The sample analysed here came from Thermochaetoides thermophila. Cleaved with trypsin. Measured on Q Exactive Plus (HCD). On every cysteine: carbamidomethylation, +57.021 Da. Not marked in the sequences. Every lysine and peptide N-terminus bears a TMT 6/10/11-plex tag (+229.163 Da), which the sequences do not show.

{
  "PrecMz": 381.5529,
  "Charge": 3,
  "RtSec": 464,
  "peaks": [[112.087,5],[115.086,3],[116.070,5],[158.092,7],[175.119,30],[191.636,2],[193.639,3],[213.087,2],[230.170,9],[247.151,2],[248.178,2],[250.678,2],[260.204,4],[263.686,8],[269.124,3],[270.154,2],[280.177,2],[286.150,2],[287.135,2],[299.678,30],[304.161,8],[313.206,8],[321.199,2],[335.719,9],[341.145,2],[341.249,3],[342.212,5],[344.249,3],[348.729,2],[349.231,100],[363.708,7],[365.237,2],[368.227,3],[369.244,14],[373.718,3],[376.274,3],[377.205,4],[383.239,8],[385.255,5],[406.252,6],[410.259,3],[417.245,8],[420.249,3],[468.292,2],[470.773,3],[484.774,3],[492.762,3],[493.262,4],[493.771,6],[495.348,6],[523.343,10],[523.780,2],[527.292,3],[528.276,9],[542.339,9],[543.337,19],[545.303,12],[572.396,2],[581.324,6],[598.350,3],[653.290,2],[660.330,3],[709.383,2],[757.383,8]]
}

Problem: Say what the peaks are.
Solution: [(112.087, "immonium R-NH3"), (158.092, "y1-NH3"), (175.119, "y1"), (193.639, "b1²⁺"), (230.170, "whole tag"), (286.150, "y2-H2O"), (287.135, "y2-NH3"), (299.678, "b3²⁺"), (304.161, "y2"), (341.145, "int PDQ"), (363.708, "b4²⁺"), (417.245, "y3"), (420.249, "b5²⁺"), (484.774, "b6²⁺"), (527.292, "y4-H2O"), (528.276, "y4-NH3"), (545.303, "y4"), (581.324, "b3-NH3"), (598.350, "b3"), (660.330, "y5"), (709.383, "b4-NH3"), (757.383, "y6")]

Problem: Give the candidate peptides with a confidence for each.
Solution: RPDQLER
ID confidence: very high, 99%
Runners-up: n/a

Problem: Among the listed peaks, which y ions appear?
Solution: y1, y2, y3, y4, y5 and y6.

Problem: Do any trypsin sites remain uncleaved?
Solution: There are none.